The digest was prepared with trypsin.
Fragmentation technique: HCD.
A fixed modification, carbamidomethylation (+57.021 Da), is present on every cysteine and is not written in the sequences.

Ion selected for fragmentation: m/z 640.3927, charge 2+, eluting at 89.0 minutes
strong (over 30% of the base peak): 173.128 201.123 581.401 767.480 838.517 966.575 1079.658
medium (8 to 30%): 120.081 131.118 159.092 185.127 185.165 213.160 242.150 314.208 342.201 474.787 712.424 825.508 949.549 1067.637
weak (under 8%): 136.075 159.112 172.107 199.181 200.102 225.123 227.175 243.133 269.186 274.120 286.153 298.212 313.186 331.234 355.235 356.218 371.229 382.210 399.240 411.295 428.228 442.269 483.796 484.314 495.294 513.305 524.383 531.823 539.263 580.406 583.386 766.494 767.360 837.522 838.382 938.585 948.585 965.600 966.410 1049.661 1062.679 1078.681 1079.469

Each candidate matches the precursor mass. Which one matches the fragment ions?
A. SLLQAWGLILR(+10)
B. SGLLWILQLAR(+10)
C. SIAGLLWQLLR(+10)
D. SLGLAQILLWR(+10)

SLLQAWGLILR(+10), listed as A.

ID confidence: firm, 99%
Peak identities: immonium W 159.092, internal-QA-CO 172.107, a2 173.128, y1 185.127, internal-LL-CO 199.181, internal-QA 200.102, b2 201.123, internal-LL 227.175, internal-LQ 242.150, y2 298.212, internal-LQA 313.186, b3 314.208, internal-LLQ 355.235, y3 411.295, internal-AWGL 428.228, b4 442.269, y8 2+ 483.796, b5-H2O 495.294, b5 513.305, y4 524.383, y9-NH3 2+ 531.823, y5 581.401, y6 767.480, y7 838.517, y8-NH3 949.549, y8 966.575, y9 1079.658